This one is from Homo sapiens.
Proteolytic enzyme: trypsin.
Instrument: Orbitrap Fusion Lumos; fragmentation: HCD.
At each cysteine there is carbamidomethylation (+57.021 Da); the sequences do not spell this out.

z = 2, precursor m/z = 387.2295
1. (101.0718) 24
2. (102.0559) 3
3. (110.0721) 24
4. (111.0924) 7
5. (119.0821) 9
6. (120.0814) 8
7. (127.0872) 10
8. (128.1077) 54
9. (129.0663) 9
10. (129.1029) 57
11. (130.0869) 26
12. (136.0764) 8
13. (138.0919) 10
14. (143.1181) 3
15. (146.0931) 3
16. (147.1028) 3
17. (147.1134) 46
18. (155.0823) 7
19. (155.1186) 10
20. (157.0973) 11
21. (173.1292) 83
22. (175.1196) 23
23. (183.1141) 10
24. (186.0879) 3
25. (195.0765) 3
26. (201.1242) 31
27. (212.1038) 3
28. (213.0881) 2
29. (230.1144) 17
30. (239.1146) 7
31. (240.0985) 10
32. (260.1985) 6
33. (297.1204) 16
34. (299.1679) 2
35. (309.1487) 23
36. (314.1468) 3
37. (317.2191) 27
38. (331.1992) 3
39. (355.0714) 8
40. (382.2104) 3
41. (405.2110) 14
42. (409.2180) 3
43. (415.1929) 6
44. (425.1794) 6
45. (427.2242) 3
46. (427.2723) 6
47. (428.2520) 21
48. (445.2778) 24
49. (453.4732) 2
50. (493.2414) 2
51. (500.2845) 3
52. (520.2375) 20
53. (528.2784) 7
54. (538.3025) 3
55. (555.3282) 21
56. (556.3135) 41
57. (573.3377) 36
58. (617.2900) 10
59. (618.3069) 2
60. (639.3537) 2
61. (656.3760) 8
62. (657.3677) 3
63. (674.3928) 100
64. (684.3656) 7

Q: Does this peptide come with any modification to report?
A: No modification to report.

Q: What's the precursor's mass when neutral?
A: From (m/z − 1.00728) × 2 we get 772.444 Da.

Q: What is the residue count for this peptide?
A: It has 7 residues.

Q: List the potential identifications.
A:
- VTQQGLK 99%

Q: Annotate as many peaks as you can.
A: 101.0718 Q immonium | 129.1029 y1-H2O | 130.0869 y1-NH3 | 147.1134 y1 | 173.1292 a2 | 183.1141 b2-H2O | 186.0879 internal QG | 201.1242 b2 | 212.1038 internal TQ-H2O | 230.1144 internal TQ | 260.1985 y2 | 314.1468 internal QQG | 317.2191 y3 | 415.1929 internal TQQG | 428.2520 y4-NH3 | 445.2778 y4 | 556.3135 y5-NH3 | 573.3377 y5 | 656.3760 y6-H2O | 674.3928 y6